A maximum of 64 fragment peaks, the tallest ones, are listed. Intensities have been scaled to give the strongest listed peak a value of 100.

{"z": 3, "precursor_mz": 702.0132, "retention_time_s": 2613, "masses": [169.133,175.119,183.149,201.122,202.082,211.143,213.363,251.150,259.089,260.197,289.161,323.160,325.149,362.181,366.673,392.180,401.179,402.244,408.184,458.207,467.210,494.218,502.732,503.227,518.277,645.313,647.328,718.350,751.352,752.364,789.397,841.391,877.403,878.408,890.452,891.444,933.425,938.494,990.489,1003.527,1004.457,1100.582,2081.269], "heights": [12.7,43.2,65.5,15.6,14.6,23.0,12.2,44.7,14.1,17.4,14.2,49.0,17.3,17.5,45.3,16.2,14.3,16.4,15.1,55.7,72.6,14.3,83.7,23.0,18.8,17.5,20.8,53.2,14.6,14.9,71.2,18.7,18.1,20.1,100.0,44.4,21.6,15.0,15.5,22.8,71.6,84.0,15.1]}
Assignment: HLEHQSSNAPLTAAEEELK
Estimated confidence: 99%
Lower-ranked matches: none close
PTMs: none; Chemical formula: C89H142N26O33; Mass error: -2.6 ppm; Explained intensity: 73%; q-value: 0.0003; Source protein: ADF-H domain-containing protein (DPMN_129831, A0A9D4K0W8); Location: 39-57; Precursor neutral mass: 2103.018 Da; Residues the ladder does not order: H1-L2, E3-Q5, S7-N8, L18-K19
Fragment ions: 183.149: internal-PL-CO, 202.082: internal-SN, 211.143: internal-PL, 251.150: b2, 260.197: y2, 323.160: b5(2+), 362.181: b3-H2O, 366.673: b6(2+), 401.179: b7-H2O(2+), 458.207: b8-H2O(2+), 467.210: b8(2+), 494.218: b9-NH3(2+), 502.732: b9(2+), 518.277: y4, 645.313: b5, 647.328: y5, 718.350: y6, 789.397: y7, 890.452: y8, 933.425: b8, 1003.527: y9, 1004.457: b9, 1100.582: y10

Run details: The sample under study is from Dreissena polymorpha. The sample was digested using trypsin. Instrument = Q Exactive HF.